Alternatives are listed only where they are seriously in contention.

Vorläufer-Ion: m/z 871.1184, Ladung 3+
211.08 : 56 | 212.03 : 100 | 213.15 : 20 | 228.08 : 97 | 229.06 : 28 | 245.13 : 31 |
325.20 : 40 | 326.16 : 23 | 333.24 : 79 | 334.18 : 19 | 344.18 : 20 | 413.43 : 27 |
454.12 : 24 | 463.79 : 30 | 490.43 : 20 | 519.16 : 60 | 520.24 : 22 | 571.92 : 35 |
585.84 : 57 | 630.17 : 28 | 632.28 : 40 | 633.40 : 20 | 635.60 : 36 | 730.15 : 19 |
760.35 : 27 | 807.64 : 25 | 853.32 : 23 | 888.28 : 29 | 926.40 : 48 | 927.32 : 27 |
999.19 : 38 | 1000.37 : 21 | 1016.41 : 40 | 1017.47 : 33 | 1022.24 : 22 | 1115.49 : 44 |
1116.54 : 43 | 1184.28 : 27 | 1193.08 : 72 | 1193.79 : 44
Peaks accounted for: 333.24: y(2) +WK, 519.16: y(4) +GE, 632.28: y(5) +L, 760.35: y(6) +Q, 888.28: y(7) +Q, 1016.41: y(8) +Q, 1115.49: y(9) +V, 730.15: y(12)++ +PFV, 1193.08: y(20)++, 228.08: b(2) +LN, 325.20: b(3) +P, 926.40: b(16)++, 211.08: b(2)-NH3, 853.32: b(15)-H2O++, 520.24: y(4) M+1, 633.40: y(5) M+1, 1017.47: y(8) M+1
Ranked matches:
1. LNPNIEFSHTPFVVQQQLGEWK (prob. 0.90)
Chemical formula: C121H179N31O34
Calculated monoisotopic mass: 2610.3231 Da
Explained intensity: 50%
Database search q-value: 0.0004
From protein: Polyketide synthase PksM (pksM, P40872)
Organism: Bacillus subtilis
Observed mass: 2610.333 Da
Stretches of unproven order: L1-N2, N4-T10, P11-V13, G19-E20, W21-K22

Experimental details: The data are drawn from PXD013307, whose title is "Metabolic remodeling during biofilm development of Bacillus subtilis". Sample species: Bacillus subtilis subsp. subtilis NCIB 3610 = ATCC 6051 = DSM 10. Conditions of this sample: strain: NCIB 3610; material: pellicle biofilm cells; time: 28 h. Protein cleavage by trypsin. The experiment used HCD for fragmentation. Fragments were measured at unit resolution, so match them within 0.5 m/z.